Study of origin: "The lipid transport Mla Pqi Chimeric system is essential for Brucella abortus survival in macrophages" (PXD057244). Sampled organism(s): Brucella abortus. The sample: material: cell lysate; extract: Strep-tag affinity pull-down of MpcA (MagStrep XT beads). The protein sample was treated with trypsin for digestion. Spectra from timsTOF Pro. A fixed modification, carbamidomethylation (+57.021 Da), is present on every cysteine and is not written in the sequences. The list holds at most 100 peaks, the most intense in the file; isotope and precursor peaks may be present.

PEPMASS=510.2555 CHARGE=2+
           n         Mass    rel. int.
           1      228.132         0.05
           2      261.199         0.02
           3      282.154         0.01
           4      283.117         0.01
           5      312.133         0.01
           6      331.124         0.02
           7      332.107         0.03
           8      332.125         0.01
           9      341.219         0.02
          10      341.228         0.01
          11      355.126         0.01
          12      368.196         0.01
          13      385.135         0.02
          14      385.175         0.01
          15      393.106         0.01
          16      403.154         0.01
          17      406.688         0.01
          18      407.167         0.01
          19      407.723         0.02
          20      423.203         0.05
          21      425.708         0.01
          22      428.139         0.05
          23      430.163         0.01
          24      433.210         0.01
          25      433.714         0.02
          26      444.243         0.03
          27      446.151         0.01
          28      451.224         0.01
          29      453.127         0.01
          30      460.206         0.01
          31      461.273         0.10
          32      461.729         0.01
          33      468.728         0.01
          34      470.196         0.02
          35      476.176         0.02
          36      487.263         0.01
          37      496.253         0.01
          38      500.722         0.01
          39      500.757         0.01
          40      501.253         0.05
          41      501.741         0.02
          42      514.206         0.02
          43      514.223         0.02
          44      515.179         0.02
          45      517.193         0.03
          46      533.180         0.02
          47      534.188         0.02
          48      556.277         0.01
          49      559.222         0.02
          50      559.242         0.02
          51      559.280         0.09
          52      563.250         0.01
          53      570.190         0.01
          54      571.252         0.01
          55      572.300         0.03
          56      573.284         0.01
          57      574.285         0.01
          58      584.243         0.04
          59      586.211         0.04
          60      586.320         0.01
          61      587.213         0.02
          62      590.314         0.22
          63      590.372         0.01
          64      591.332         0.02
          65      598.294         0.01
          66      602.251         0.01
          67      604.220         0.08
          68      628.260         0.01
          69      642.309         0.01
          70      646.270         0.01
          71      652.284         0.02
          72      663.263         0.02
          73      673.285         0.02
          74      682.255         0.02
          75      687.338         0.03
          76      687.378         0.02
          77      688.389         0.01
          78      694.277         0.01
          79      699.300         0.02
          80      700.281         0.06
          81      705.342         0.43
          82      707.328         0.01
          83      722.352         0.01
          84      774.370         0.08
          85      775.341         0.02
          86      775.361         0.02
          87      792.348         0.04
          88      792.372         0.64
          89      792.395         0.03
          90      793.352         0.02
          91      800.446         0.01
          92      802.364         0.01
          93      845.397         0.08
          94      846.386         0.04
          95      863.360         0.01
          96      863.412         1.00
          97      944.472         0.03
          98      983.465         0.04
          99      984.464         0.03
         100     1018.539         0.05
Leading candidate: GVASDENSLK
Confidence in the match: 99%
PTMs: none; Elemental formula: C41H70N12O18; Matched intensity: 66%; Cleavages seen: 6 of 9; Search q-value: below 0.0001; Species: Brucella abortus; Precursor neutral mass: 1018.496 Da
Fragment matches:
- 461.27: y4
- 590.31: y5 +E
- 705.34: y6 +D
- 792.37: y7 +S
- 863.41: y8 +A
- 228.13: b3 +GVA
- 559.24: b6 +SDE
- 673.29: b7 +N
- 444.24: y4-NH3
- 572.30: y5-H2O
- 573.28: y5-NH3
- 687.34: y6-H2O
- 774.37: y7-H2O
- 775.34: y7-NH3
- 845.40: y8-H2O
- 846.39: y8-NH3
- 423.20: y8-H2O 2+
- 944.47: y9-H2O
- 501.25: p-H2O 2+
- 501.74: p-NH3 2+
- 331.12: int(ENS)
- 332.11: int(SDE)
- 446.15: int(SDEN)
- 332.13: int(ENS) isotope